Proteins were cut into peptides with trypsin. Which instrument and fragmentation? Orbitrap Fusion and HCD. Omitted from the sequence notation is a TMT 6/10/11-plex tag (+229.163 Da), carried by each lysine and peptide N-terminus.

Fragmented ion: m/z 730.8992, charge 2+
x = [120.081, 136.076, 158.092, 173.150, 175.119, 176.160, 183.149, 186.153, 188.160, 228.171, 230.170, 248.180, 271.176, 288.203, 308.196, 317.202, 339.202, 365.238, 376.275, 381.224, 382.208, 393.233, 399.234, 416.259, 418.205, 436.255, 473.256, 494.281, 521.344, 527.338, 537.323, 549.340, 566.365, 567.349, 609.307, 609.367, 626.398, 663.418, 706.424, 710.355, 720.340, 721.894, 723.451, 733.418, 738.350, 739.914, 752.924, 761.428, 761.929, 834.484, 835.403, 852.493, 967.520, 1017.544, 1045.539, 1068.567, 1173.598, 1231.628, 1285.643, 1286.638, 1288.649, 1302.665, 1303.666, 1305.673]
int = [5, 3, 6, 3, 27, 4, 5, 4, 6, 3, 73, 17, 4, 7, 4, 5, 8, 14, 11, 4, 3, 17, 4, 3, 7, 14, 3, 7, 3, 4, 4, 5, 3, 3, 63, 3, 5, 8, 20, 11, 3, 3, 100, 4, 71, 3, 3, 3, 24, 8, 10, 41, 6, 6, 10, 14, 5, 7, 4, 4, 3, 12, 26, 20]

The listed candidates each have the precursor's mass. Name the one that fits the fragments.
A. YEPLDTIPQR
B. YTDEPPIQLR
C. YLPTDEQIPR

B. Matched b and y ions: 3 for A, 15 for B and 3 for C.

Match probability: 0.99
What each peak is:
immonium Y: 136.076
y1-NH3: 158.092
y1: 175.119
cleaved tag: 230.170
y2-NH3: 271.176
y2: 288.203
PPI internal: 308.196
PIQ internal: 339.202
a1: 365.238
b1: 393.233
y3-NH3: 399.234
y3: 416.259
PPIQ internal: 436.255
b2: 494.281
PPIQL internal: 549.340
b3: 609.307
y5-NH3: 609.367
y5: 626.398
y6-NH3: 706.424
a4: 710.355
b4-H2O: 720.340
precursor-H2O++: 721.894
y6: 723.451
b4: 738.350
y7-H2O: 834.484
b5: 835.403
y7: 852.493
y8: 967.520
a7: 1017.544
b7: 1045.539
y9: 1068.567
b8: 1173.598